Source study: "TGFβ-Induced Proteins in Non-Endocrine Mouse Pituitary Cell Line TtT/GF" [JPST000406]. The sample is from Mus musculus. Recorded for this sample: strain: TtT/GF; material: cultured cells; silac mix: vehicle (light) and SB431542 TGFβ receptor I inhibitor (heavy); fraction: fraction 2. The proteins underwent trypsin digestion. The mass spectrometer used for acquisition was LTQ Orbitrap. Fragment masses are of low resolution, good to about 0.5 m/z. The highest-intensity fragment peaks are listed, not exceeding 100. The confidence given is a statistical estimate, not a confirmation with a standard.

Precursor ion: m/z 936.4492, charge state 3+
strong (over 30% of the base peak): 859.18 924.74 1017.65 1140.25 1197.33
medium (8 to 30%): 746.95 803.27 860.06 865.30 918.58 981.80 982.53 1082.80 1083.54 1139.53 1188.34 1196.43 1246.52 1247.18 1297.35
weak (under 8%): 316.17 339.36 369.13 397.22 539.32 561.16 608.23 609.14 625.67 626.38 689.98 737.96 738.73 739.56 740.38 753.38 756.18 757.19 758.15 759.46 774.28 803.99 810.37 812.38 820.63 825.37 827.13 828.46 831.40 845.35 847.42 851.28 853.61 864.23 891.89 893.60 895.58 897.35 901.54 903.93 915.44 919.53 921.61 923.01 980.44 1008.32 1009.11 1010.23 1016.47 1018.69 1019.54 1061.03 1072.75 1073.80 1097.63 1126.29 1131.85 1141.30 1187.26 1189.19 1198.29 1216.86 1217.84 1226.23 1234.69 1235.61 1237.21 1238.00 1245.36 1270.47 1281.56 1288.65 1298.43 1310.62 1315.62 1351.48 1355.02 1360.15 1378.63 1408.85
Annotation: 397.22 (b4-H2O), 539.32 (y4), 689.98 (y13^2), 746.95 (y14^2), 753.38 (y6), 774.28 (b7), 803.27 (y15^2), 845.35 (b8), 865.30 (y24^3), 895.58 (y8), 924.74 (y17^2), 981.80 (y18^2), 1017.65 (y19^2), 1082.80 (y20^2), 1097.63 (y10), 1140.25 (y21^2), 1188.34 (y22-H2O^2), 1197.33 (y22^2), 1246.52 (y23^2), 1297.35 (y24^2), 1315.62 (b12)
Possible peptides:
#1 VDTVNNMADELINSGHSDAATIAEWK[+6.0201] (0.99)
PTMs: a heavy SILAC label on K26
Formula: C112[13C]6H185N33O44S
Explained intensity: 56%
Bond coverage: 15 of 25
Species: Mus musculus